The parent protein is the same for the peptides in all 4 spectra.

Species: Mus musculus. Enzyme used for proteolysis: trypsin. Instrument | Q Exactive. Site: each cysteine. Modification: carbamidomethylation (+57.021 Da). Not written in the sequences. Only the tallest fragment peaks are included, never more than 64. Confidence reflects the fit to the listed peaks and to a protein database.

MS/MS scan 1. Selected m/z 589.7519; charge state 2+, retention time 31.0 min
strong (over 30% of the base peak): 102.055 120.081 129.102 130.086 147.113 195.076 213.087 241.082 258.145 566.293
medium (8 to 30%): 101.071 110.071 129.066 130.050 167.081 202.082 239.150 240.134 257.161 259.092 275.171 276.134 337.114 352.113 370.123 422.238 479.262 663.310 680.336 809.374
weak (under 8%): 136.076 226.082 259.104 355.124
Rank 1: (pyro)-QEEENSGFQK
Match probability: 99%
Peak annotations: 101.071 (Imm-Q) | 102.055 (Imm-E) | 120.081 (Imm-F) | 129.102 (y1-H2O) | 130.086 (y1-NH3) | 147.113 (y1) | 202.082 (NS internal) | 213.087 (a2) | 241.082 (b2) | 257.161 (y2-H2O) | 258.145 (y2-NH3) | 259.092 (EE internal) | 259.104 (NSG internal) | 275.171 (y2) | 276.134 (FQ internal) | 352.113 (b3-H2O) | 370.123 (b3) | 422.238 (y3) | 479.262 (y4) | 566.293 (y5) | 663.310 (y6-NH3) | 680.336 (y6) | 809.374 (y7)

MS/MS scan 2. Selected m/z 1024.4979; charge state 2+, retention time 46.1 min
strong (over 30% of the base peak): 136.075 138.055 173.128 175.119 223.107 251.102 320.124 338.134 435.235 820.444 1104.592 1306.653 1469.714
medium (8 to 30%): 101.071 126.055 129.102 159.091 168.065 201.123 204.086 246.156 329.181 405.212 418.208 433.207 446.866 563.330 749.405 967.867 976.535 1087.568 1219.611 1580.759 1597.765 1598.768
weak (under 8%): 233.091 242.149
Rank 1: SYSIQYSDQGVAWKPYR
Match probability: 99%
Peak annotations: 101.071 (Imm-Q) | 136.075 (Imm-Y) | 159.091 (Imm-W) | 173.128 (SI-CO internal) | 175.119 (y1) | 201.123 (SI internal) | 223.107 (a2) | 233.091 (b2-H2O) | 242.149 (IQ internal) | 251.102 (b2) | 320.124 (b3-H2O) | 329.181 (SIQ internal) | 338.134 (b3) | 405.212 (IQY internal) | 418.208 (y3-NH3) | 433.207 (b4-H2O) | 435.235 (y3) | 563.330 (y4) | 749.405 (y5) | 820.444 (y6) | 976.535 (y8) | 1087.568 (y9-NH3) | 1104.592 (y9) | 1219.611 (y10) | 1306.653 (y11) | 1469.714 (y12) | 1580.759 (y13-NH3) | 1597.765 (y13) | 1598.768 (y13 M+1)

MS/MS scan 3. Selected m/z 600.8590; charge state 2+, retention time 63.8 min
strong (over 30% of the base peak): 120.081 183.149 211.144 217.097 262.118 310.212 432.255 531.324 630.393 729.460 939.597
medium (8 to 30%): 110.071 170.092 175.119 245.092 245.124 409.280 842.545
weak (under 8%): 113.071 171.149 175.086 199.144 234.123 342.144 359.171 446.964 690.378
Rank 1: FNPLVVVGLSR
Match probability: 99%
Peak annotations: 120.081 (Imm-F) | 171.149 (VV-CO internal) | 175.119 (y1) | 183.149 (PL-CO internal) | 199.144 (VV internal) | 211.144 (PL internal) | 234.123 (a2) | 245.092 (b2-NH3) | 245.124 (y2-NH3) | 262.118 (b2) | 310.212 (PLV internal) | 342.144 (b3-NH3) | 359.171 (b3) | 409.280 (PLVV internal) | 432.255 (y4) | 531.324 (y5) | 630.393 (y6) | 729.460 (y7) | 842.545 (y8) | 939.597 (y9)

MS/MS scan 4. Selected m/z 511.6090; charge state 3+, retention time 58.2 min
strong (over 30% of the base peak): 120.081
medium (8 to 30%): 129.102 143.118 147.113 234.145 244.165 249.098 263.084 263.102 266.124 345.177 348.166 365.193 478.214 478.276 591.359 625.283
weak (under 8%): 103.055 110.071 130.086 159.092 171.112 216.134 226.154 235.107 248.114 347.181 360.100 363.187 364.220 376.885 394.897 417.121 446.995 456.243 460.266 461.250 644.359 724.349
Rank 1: QHVLLFAVFDESK
Match probability: 99%
Peak annotations: 110.071 (Imm-H) | 120.081 (Imm-F) | 129.102 (y1-H2O) | 130.086 (y1-NH3) | 143.118 (AV-CO internal) | 147.113 (y1) | 171.112 (AV internal) | 216.134 (y2-H2O) | 234.145 (y2) | 235.107 (FD-CO internal) | 248.114 (b2-H2O) | 249.098 (b2-NH3) | 263.102 (FD internal) | 266.124 (b2) | 345.177 (y3-H2O) | 347.181 (b3-H2O) | 348.166 (b3-NH3) | 363.187 (y3) | 365.193 (b3) | 460.266 (b4-H2O) | 461.250 (b4-NH3) | 478.214 (y4) | 478.276 (b4) | 591.359 (b5) | 625.283 (y5) | 724.349 (y6)

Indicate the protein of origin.
Coagulation factor V (F5, O88783).